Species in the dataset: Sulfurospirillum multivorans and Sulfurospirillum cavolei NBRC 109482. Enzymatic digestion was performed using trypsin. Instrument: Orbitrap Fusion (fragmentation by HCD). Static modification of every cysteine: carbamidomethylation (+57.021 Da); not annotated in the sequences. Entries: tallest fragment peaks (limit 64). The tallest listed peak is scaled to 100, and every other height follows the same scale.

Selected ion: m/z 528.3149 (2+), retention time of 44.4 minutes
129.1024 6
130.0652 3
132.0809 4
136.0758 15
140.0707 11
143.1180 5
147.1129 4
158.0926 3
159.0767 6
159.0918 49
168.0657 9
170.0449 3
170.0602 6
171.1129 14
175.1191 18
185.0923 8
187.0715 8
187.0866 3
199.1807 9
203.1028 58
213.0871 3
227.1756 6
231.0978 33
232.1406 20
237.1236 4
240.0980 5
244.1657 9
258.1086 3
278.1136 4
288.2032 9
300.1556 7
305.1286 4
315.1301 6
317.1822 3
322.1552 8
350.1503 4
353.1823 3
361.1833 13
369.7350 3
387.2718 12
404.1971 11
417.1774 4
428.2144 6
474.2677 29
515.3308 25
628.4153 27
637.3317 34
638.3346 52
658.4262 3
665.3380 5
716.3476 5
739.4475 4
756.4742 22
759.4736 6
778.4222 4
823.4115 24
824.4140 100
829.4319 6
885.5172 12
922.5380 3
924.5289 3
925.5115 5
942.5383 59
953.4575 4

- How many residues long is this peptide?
  Its length is 9 residues.

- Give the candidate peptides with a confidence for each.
  IGEQLQVLR, probability 99%

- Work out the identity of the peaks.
  175.12 → y1 +R
288.20 → y2 +L
387.27 → y3 +V
515.33 → y4 +Q
628.42 → y5 +L
756.47 → y6 +Q
885.52 → y7 +E
942.54 → y8 +G
171.11 → b2 +IG
300.16 → b3 +E
428.21 → b4 +Q
158.09 → y1-17
739.45 → y6-17
924.53 → y8-18
925.51 → y8-17
143.12 → a2
315.13 → int GEQ
Likely interfering peptide: TEWYLEGR, charge 2, m/z 527.26; its peaks: b2 231.10, y2 232.14, y3 361.18, b3 417.18, y4 474.27, y5 637.33, y6 823.41